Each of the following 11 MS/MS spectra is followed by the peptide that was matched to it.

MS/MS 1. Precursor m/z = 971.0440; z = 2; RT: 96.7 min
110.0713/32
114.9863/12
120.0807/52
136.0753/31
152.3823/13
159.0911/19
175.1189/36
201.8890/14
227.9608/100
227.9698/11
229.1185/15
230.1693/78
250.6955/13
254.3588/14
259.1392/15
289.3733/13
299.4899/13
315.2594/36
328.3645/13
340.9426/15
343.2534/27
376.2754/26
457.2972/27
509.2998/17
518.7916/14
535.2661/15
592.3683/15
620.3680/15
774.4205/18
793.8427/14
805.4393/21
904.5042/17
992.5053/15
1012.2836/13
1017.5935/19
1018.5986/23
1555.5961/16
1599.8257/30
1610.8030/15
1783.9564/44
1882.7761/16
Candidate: (tmt)-INYQGVLYAGLMLTR
Reliability: near certain
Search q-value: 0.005 | Residues the ladder does not order: Y3-G5, Y8-T14
Assigned peaks: 175.12 y1+; 343.25 b1+; 457.30 b2+; 805.44 b5+; 904.50 b6+; 1017.59 b7+; 259.14 y2-NH3+; 315.26 a1+; 592.37 a3+; 136.08 immonium Y; 230.17 intact tag; 1018.60 b7+ isotope

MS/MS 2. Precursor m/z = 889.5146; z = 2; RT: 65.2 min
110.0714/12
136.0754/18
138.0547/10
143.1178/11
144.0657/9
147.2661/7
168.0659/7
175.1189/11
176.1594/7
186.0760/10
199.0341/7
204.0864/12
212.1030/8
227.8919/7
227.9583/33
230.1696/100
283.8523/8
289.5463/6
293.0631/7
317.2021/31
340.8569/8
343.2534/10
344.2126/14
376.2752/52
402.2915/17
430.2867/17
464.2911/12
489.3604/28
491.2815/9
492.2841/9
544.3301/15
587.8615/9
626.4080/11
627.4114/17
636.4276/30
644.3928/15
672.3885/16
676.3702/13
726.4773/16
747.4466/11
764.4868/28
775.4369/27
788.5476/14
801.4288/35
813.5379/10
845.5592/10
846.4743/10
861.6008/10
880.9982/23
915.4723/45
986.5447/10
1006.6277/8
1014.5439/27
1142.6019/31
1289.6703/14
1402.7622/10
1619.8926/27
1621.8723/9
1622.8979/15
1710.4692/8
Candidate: (tmt)-SLNQENVQFLK(tmt)
Reliability: near certain
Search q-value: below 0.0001 | Residues the ladder does not order: none
Assigned peaks: 376.28 y1+; 489.36 y2+; 636.43 y3+; 764.49 y4+; 317.20 b1+; 430.29 b2+; 544.33 b3+; 672.39 b4+; 801.43 b5+; 915.47 b6+; 1014.54 b7+; 1142.60 b8+; 1289.67 b9+; 1402.76 b10+; 402.29 a2+; 644.39 a4+; 986.54 a7+; 881.00 precursor-NH3++; 230.17 intact tag

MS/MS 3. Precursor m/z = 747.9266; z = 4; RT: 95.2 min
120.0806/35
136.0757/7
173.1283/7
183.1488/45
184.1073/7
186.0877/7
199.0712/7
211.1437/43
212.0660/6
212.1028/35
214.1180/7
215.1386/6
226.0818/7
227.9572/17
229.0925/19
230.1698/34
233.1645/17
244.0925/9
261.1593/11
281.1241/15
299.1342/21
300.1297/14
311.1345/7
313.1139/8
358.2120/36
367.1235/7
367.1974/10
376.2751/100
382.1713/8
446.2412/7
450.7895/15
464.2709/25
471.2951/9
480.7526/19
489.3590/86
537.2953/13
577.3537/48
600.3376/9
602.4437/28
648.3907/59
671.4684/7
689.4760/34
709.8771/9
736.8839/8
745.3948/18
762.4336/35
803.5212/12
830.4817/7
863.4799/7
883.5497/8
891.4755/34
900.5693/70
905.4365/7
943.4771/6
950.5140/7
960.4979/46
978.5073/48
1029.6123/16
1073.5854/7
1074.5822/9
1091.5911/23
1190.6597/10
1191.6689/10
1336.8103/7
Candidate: (tmt)-SFLANESIVNNAPIFIEPNSLLK(tmt)
Reliability: near certain
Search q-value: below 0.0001 | Residues the ladder does not order: S1-F2, N10-I16
Assigned peaks: 376.28 y1+; 489.36 y2+; 602.44 y3+; 689.48 y4+; 803.52 y5+; 900.57 y6+; 450.79 y6++; 1029.61 y7+; 464.27 b2+; 577.35 b3+; 648.39 b4+; 762.43 b5+; 891.48 b6+; 978.51 b7+; 1091.59 b8+; 1190.66 b9+; 671.47 y4-H2O+; 883.55 y6-NH3+; 960.50 b7-H2O+; 1073.59 b8-H2O+; 863.48 a6+; 950.51 a7+; 183.15 int(PI-CO); 184.11 int(PN-CO); 186.09 int(AN); 211.14 int(PI); 212.10 int(PN); 214.12 int(VN); 226.08 int(NE-H2O); 229.09 int(NN); 233.16 int(FL-CO); 244.09 int(NE); 261.16 int(FL); 281.12 int(PNS-H2O); 299.13 int(PNS); 300.13 int(NNA); 358.21 int(PIF); 446.24 int(FLAN); 471.30 int(PIFI); 600.34 int(PIFIE); 120.08 immonium F; 230.17 intact tag; 1074.58 b8-H2O+ isotope; 1191.67 b9+ isotope

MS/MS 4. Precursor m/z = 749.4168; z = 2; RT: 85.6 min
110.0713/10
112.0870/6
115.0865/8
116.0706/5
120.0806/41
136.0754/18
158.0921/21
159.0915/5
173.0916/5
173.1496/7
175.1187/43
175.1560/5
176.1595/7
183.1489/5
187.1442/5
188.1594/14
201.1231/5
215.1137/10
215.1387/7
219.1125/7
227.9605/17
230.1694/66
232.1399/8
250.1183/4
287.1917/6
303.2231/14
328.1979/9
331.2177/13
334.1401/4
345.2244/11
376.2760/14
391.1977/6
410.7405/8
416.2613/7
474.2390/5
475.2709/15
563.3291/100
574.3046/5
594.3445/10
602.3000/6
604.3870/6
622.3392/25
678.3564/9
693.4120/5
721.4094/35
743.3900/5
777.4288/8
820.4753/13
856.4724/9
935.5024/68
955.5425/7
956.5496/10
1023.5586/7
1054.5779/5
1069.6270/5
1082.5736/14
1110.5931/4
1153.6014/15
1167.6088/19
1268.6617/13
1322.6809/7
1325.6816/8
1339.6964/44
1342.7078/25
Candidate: (tmt)-TGSFVVDFALGR
Reliability: near certain
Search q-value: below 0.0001 | Residues the ladder does not order: none
Assigned peaks: 175.12 y1+; 232.14 y2+; 345.22 y3+; 416.26 y4+; 563.33 y5+; 678.36 y6+; 777.43 y7+; 1023.56 y9+; 1110.59 y10+; 1167.61 y11+; 331.22 b1+; 475.27 b3+; 622.34 b4+; 721.41 b5+; 820.48 b6+; 935.50 b7+; 1082.57 b8+; 1153.60 b9+; 158.09 y1-NH3+; 215.11 y2-NH3+; 328.20 y3-NH3+; 303.22 a1+; 594.34 a4+; 693.41 a5+; 1054.58 a8+; 219.11 int(FA); 334.14 int(DFA); 391.20 int(GSFV); 112.09 immonium R-NH3; 120.08 immonium F; 230.17 intact tag

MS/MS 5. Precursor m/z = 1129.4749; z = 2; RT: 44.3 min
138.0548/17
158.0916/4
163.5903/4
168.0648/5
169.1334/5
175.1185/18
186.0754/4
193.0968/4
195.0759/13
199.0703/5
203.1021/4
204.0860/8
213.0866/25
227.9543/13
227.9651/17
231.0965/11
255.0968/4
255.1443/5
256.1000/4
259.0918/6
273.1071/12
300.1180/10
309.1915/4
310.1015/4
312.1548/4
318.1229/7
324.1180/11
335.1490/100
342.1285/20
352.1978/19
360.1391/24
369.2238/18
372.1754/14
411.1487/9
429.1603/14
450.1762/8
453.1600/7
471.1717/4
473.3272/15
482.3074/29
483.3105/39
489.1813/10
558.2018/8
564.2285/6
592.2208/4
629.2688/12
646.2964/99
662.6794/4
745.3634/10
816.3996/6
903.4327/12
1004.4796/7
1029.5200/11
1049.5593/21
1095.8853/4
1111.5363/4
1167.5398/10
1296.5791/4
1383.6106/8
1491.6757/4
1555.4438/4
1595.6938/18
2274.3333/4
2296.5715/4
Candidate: (ac)-STEESSPDSEYTSAVPVDC(cam)R
Reliability: near certain
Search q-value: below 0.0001 | Residues the ladder does not order: S1-T2, P7-D8, P16-V17
Assigned peaks: 175.12 y1+; 335.15 y2+; 450.18 y3+; 646.30 y5+; 745.36 y6+; 816.40 y7+; 903.43 y8+; 1004.48 y9+; 1167.54 y10+; 1296.58 y11+; 1383.61 y12+; 1595.69 y14+; 231.10 b2+; 360.14 b3+; 489.18 b4+; 158.09 y1-NH3+; 318.12 y2-NH3+; 629.27 y5-NH3+; 213.09 b2-H2O+; 342.13 b3-H2O+; 471.17 b4-H2O+; 558.20 b5-H2O+; 203.10 a2+; 259.09 int(EE); 300.12 int(SPD); 312.15 int(PVD); 429.16 int(PDSE); 592.22 int(PDSEY)

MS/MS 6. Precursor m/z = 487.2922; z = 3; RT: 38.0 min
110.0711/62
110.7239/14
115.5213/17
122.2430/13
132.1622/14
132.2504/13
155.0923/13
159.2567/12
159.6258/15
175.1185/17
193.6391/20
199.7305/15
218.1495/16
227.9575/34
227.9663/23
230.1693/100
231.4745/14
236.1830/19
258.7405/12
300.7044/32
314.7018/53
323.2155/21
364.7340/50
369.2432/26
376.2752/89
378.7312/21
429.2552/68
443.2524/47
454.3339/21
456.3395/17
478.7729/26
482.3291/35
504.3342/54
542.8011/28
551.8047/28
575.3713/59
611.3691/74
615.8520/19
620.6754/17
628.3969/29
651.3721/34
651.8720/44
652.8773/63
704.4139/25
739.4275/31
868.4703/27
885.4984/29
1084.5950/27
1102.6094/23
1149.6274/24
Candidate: (tmt)-RLEQEAQK(tmt)
Reliability: near certain
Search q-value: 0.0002 | Residues the ladder does not order: L2-E3
Assigned peaks: 376.28 y1+; 504.33 y2+; 575.37 y3+; 704.41 y4+; 193.64 b1++; 628.40 b3+; 314.70 b3++; 378.73 b4++; 885.50 b5+; 443.25 b5++; 478.77 b6++; 1084.60 b7+; 542.80 b7++; 482.33 b2-NH3+; 611.37 b3-NH3+; 739.43 b4-NH3+; 868.47 b5-NH3+; 230.17 intact tag

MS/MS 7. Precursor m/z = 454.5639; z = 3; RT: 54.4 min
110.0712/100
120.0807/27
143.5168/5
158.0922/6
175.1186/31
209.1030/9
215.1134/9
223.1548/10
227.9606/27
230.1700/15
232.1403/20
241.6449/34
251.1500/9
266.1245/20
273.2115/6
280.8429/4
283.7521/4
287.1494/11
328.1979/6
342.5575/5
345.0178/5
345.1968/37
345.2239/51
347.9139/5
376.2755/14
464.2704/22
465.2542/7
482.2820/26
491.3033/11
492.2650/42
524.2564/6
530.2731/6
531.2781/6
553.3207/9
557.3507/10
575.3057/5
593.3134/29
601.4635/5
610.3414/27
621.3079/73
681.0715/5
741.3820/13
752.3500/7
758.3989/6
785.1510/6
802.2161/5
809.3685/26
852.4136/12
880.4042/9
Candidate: (tmt)-DFEMGAHLGR
Reliability: near certain
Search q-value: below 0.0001 | Residues the ladder does not order: none
Assigned peaks: 175.12 y1+; 232.14 y2+; 345.22 y3+; 482.28 y4+; 241.64 y4++; 553.32 y5+; 610.34 y6+; 741.38 y7+; 345.20 b1+; 492.27 b2+; 621.31 b3+; 752.35 b4+; 809.37 b5+; 880.40 b6+; 158.09 y1-NH3+; 215.11 y2-NH3+; 328.20 y3-NH3+; 465.25 y4-NH3+; 852.41 y8-H2O+; 464.27 a2+; 593.31 a3+; 209.10 int(AH); 223.15 int(HL-CO); 251.15 int(HL); 266.12 int(GAH); 110.07 immonium H; 120.08 immonium F; 230.17 intact tag

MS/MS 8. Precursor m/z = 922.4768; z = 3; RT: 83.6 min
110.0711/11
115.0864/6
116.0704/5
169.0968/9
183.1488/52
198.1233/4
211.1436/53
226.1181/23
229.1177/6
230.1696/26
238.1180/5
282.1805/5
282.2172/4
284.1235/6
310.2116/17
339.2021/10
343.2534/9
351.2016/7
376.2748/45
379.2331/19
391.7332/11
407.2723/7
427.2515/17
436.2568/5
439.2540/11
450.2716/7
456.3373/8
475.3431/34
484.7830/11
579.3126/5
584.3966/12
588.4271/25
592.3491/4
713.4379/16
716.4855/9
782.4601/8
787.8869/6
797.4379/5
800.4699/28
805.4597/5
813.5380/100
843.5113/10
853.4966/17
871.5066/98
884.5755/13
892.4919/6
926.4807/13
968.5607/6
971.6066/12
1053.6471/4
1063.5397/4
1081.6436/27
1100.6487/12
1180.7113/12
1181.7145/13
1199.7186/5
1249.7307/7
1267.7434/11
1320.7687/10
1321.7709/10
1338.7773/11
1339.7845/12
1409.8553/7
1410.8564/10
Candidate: (tmt)-YGSIFEHPADIDLWSGGVSEK(tmt)
Reliability: very likely
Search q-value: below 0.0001 | Residues the ladder does not order: Y1-F5, P8-D12, L13-W14, G16-V18, S19-E20
Assigned peaks: 376.27 y1+; 592.35 y3+; 805.46 y6+; 892.49 y7+; 797.44 b5+; 926.48 b6+; 1063.54 b7+; 787.89 b12++; 110.07 immonium H; 230.17 intact tag

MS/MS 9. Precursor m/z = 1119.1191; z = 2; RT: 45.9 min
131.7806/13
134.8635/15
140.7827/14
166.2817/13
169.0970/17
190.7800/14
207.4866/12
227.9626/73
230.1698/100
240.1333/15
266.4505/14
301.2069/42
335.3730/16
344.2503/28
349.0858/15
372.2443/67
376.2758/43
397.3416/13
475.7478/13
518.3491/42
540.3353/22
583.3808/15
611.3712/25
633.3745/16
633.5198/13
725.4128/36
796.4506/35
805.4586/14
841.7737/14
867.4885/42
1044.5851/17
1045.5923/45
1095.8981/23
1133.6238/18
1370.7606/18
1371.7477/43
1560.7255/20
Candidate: (tmt)-AAPAANAAPAASPAATADAAK(tmt)
Reliability: near certain
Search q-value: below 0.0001 | Residues the ladder does not order: P3-A4, P9-S12, P13-A15, T16-A17
Assigned peaks: 376.28 y1+; 518.35 y3+; 633.37 y4+; 805.46 y6+; 1044.59 y9+; 301.21 b1+; 372.24 b2+; 540.34 b4+; 611.37 b5+; 725.41 b6+; 796.45 b7+; 867.49 b8+; 344.25 a2+; 169.10 int(AP); 240.13 int(APA); 230.17 intact tag

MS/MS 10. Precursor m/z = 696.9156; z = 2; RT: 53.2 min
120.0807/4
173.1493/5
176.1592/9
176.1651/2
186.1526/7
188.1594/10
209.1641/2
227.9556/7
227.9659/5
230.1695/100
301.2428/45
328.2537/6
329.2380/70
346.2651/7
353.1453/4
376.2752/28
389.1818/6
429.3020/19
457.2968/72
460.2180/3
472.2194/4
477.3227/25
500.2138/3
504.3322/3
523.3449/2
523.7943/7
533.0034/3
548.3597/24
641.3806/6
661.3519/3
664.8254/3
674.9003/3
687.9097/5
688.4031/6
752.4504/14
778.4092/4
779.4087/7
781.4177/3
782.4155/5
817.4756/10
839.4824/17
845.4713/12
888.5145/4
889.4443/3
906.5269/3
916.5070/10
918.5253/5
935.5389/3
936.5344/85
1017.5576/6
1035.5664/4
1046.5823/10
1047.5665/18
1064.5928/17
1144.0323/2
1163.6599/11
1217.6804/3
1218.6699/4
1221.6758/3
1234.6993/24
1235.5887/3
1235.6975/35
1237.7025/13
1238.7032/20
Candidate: (tmt)-VQPSGFATK(tmt)
Reliability: near certain
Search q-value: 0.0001 | Residues the ladder does not order: G5-F6
Assigned peaks: 376.28 y1+; 477.32 y2+; 548.36 y3+; 752.45 y5+; 839.48 y6+; 936.53 y7+; 1064.59 y8+; 329.24 b1+; 457.30 b2+; 641.38 b4+; 845.47 b6+; 916.51 b7+; 1017.56 b8+; 918.53 y7-H2O+; 1046.58 y8-H2O+; 1047.57 y8-NH3+; 523.79 y8-H2O++; 301.24 a1+; 429.30 a2+; 817.48 a6+; 888.51 a7+; 687.91 precursor-H2O++; 688.40 precursor-NH3++; 389.18 int(PSGF); 460.22 int(PSGFA); 120.08 immonium F; 230.17 intact tag

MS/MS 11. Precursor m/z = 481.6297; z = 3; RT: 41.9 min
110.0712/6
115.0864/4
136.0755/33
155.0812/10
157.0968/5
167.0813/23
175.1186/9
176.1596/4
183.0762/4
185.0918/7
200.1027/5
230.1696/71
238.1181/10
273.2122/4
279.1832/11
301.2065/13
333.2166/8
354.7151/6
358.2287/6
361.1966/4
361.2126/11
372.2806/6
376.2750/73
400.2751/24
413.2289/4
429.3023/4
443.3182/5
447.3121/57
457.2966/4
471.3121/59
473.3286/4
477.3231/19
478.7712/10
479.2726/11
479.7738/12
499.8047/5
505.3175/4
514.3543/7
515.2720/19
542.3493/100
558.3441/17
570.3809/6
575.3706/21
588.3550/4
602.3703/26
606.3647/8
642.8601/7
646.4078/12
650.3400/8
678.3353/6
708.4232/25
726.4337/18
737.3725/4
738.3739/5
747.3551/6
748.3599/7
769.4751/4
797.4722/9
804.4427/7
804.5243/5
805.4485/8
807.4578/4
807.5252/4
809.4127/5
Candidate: (tmt)-AVAAPSAAQAK(tmt)
Reliability: near certain
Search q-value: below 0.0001 | Residues the ladder does not order: P5-S6
Assigned peaks: 376.28 y1+; 447.31 y2+; 575.37 y3+; 646.41 y4+; 301.21 b1+; 400.28 b2+; 471.31 b3+; 542.35 b4+; 726.43 b6+; 797.47 b7+; 429.30 y2-H2O+; 558.34 y3-NH3+; 708.42 b6-H2O+; 273.21 a1+; 372.28 a2+; 443.32 a3+; 514.35 a4+; 769.48 a7+; 157.10 int(PS-CO); 167.08 int(PS-H2O); 185.09 int(PS); 200.10 int(AQ); 230.17 intact tag

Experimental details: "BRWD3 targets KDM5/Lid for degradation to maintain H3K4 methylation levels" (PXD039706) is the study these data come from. Taxonomy: Drosophila melanogaster. Conditions of this sample: material: embryos; time: 18-24 h after egg laying; extract: anti-HA immunoprecipitation; mixed conditions: BRWD3-HA IP and Oregon-R control IP, 3 replicates each. Cleavage enzyme: trypsin. Acquired on Orbitrap Fusion with HCD.